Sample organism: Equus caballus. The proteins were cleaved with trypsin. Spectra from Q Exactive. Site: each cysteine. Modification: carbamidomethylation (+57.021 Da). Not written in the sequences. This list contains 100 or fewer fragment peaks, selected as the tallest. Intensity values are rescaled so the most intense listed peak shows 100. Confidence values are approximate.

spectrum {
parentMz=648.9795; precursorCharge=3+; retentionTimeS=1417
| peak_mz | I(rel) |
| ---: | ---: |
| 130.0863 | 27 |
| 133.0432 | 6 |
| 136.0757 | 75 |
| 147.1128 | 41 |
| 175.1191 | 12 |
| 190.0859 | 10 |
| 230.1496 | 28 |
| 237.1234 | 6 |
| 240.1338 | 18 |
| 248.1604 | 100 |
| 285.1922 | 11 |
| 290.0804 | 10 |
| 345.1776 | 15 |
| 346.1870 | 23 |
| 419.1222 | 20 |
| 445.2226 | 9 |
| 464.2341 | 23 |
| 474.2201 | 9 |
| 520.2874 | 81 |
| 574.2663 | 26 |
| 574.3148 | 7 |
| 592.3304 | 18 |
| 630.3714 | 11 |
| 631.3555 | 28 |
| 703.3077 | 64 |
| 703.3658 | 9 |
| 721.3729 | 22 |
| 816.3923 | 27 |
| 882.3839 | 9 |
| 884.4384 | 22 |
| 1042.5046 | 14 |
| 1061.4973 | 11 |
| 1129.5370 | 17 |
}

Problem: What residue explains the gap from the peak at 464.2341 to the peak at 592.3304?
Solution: The observed gap, 128.0963, agrees with the residue mass of lysine (K), 128.0950.

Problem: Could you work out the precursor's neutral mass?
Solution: Subtract 1.00728 from the m/z and multiply the result by 3: 1943.917 Da.

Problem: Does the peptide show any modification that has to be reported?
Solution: No, none.

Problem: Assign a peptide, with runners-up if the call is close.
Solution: KGVCEEISGTYEKTDTK, secure, 99%

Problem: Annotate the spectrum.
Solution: y1-NH3 at 130.0863; imm C(cam) at 133.0432; imm Y at 136.0757; y1 at 147.1128; y2-H2O at 230.1496; y2 at 248.1604; b3 at 285.1922; CE internal at 290.0804; y3-H2O at 345.1776; CEE internal at 419.1222; b4 at 445.2226; y4 at 464.2341; EKTD internal at 474.2201; b5 at 574.2663; y5-H2O at 574.3148; y5 at 592.3304; b6 at 703.3077; y6-H2O at 703.3658; y6 at 721.3729; b7 at 816.3923; y7 at 884.4384; y9 at 1042.5046; b10 at 1061.4973; y10 at 1129.5370

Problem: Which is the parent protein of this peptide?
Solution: Protein AMBP (AMBP, A0A5F5PEG5), residues 88 to 104.